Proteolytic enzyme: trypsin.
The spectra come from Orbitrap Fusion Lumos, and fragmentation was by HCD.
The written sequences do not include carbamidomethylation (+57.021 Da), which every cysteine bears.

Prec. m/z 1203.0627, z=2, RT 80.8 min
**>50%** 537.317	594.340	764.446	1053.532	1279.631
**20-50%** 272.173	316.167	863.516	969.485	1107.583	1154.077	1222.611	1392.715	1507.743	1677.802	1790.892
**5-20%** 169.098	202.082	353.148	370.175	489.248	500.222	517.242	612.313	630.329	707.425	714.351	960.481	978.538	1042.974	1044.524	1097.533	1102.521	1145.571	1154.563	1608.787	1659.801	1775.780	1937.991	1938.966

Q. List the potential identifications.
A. NSPAFLS[Phospho]TDLGDEDVGLGPPAPR
Match probability: 98%

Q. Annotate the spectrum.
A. {"272.173": "y2 +PR", "537.317": "y5 +PPA", "594.340": "y6 +G", "707.425": "y7 +L", "764.446": "y8 +G", "863.516": "y9 +V", "978.538": "y10 +D", "1107.583": "y11 +E", "1222.611": "y12 +D", "1279.631": "y13 +G", "1392.715": "y14 +L", "1507.743": "y15 +D", "1608.787": "y16 +T", "1775.780": "y17 +S[Phospho]", "1102.521": "y21(2+)", "202.082": "b2 +NS", "370.175": "b4 +PA", "517.242": "b5 +F", "630.329": "b6 +L", "1677.802": "y17-H3PO4", "1790.892": "y18-H3PO4", "1937.991": "y19-H3PO4", "969.485": "y19-H3PO4(2+)", "1053.532": "y21-H3PO4(2+)", "353.148": "b4-NH3", "500.222": "b5-NH3", "612.313": "b6-H2O", "489.248": "a5", "1154.077": "parent-H3PO4(2+)", "169.098": "int(PA)", "316.167": "int(PAF)"}

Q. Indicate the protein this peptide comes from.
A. SH3 and multiple ankyrin repeat domains protein 2 (Shank2, Q80Z38), residues 723 to 745.